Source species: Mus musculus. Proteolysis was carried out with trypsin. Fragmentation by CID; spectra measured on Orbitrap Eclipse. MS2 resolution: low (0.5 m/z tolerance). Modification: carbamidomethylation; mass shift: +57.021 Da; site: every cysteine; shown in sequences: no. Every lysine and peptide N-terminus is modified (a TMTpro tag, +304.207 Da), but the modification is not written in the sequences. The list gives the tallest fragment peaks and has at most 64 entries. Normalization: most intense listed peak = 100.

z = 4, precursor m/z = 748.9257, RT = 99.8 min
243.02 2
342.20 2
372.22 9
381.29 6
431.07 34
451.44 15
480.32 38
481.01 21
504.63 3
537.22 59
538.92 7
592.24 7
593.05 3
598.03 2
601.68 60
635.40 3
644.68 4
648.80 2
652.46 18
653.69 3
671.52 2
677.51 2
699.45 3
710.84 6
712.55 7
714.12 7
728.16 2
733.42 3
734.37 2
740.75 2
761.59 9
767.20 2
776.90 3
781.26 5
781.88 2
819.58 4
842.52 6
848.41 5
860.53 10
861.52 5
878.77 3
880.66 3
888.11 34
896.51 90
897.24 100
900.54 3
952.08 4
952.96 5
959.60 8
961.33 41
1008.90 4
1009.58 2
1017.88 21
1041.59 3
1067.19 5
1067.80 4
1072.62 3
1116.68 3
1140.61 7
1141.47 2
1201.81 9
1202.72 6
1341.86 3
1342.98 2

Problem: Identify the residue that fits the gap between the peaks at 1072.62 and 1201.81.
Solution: Observed difference: 129.19. Matching residue: glutamate (E). Residue mass: 129.04.

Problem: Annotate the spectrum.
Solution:
y14^2	896.51
b9^2	601.68
b8^2	537.22
y15^2	961.33
b7^2	480.32
b6^2	431.07
y16^2	1017.88
y3	652.46
y1	451.44
b6	860.53
b9	1201.81
b5	761.59
b7	959.60
y10^2	712.55
b9 iso1	1202.72
b6-18	842.52
y17^2	1067.19
b6 iso1	861.52
y12^2	819.58
y5	880.66
y3-17	635.40
b8	1072.62
y18^2	1116.68

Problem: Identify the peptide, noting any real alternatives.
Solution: AQASVVVLEPGTIQTSVQEVNSK
Estimated confidence: near certain